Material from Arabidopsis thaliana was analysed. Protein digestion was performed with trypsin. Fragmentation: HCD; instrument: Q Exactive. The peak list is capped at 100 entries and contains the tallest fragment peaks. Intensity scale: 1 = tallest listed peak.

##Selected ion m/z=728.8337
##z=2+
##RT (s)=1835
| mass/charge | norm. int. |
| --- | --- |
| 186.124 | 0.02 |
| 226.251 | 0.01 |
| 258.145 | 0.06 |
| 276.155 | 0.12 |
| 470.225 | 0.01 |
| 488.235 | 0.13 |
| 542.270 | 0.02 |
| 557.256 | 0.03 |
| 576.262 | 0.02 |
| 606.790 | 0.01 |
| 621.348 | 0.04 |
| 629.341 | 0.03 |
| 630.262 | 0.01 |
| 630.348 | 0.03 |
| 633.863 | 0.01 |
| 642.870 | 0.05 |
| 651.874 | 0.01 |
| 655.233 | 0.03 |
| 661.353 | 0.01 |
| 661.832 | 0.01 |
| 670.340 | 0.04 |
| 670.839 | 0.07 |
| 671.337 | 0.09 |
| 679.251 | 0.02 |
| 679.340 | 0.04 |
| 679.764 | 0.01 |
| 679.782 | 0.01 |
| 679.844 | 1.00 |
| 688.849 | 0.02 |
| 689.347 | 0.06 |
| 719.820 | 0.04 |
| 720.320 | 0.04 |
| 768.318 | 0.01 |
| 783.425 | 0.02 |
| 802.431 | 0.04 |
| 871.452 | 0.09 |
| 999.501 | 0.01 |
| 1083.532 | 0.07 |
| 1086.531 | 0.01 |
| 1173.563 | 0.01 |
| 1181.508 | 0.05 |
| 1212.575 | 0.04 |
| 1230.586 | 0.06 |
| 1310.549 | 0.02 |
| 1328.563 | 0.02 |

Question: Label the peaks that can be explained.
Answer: {"186.124": "b2", "258.145": "y2-18", "276.155": "y2", "470.225": "y4-18", "488.235": "y4", "542.270": "b11-98^2+", "557.256": "y5-98", "576.262": "b6", "606.790": "b12-98^2+", "655.233": "y5", "661.353": "a7", "670.340": "y6-98", "671.337": "b7-18", "679.844": "parent-98^2+", "689.347": "b7", "719.820": "parent-18^2+", "720.320": "parent-17^2+", "768.318": "y6", "783.425": "y7-98", "802.431": "b8", "871.452": "b9-98", "999.501": "y9-98", "1083.532": "b11-98", "1086.531": "y10-98", "1173.563": "y11-98", "1181.508": "b11", "1212.575": "b12-98", "1230.586": "y12-98", "1310.549": "b12", "1328.563": "y12"}

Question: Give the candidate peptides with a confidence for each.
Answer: KGSSSEILS(ph)PDEK [0.99]

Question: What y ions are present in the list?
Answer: y2, y4, y5, y6 and y12.

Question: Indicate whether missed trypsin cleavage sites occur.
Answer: 1 missed, following K1.

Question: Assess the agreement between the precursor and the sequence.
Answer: The calculated m/z is 728.8320, so the error is +2.4 ppm.

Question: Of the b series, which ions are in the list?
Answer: b2, b6, b7, b8, b11 and b12.